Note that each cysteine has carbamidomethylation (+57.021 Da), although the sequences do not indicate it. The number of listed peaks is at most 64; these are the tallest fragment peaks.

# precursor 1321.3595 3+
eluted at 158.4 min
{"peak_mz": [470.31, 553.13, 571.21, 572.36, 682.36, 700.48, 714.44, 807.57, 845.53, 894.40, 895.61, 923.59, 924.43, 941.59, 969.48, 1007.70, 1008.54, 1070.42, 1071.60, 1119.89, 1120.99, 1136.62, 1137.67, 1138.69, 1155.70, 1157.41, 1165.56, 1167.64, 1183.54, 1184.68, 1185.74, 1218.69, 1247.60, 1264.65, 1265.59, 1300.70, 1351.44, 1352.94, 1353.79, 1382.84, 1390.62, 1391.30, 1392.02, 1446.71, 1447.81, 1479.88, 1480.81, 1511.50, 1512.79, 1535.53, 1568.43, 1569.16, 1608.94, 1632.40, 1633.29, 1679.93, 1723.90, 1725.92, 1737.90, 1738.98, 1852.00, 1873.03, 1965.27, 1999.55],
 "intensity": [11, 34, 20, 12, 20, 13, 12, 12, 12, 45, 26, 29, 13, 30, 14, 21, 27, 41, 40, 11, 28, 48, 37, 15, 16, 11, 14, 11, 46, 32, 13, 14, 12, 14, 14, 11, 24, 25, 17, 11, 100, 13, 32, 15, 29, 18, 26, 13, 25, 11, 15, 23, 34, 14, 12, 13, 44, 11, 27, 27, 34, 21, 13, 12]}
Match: [-17.0265]-QPNFTEKLELPSLQDFGALLEEQSKEISTTIAFVR
ID confidence: 0.99
Chemical formula: C179H281N43O58; Calculated monoisotopic mass: 3961.0361 Da; Precursor error: +5.2 ppm; Cleavages seen: 16 of 34; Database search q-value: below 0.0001; Neutral mass: 3961.057 Da; Order taken from the database: Q1-F4, K7-L8, P11-L13, Q14-D15, F16-L20, Q23-S24, T29-R35
Fragment annotation: 807.57 y7, 894.40 y8 +S, 1007.70 y9 +I, 1136.62 y10 +E, 1264.65 y11 +K, 1479.88 y13 +QS, 1608.94 y14 +E, 1737.90 y15 +E, 1390.62 y25++, 1446.71 y26++ +L, 1511.50 y27++ +E, 470.31 b4, 571.21 b5 +T, 700.48 b6 +E, 941.59 b8 +KL, 1070.42 b9 +E, 1183.54 b10 +L, 1480.81 b13 +PSL, 1723.90 b15 +QD, 1247.60 y11-NH3, 553.13 b5-H2O, 682.36 b6-H2O, 923.59 b8-H2O, 1165.56 b10-H2O, 924.43 b8-H2O 13C, 1137.67 y10 13C, 1184.68 b10 13C, 1738.98 y15 13C

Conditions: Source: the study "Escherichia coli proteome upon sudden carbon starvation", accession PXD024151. Origin (species): Escherichia coli. Experimental condition: material: cells. Digestion enzyme: trypsin. Fragmentation was carried out by CID, with LTQ Orbitrap Elite as the instrument. MS2 resolution: low (0.5 m/z tolerance).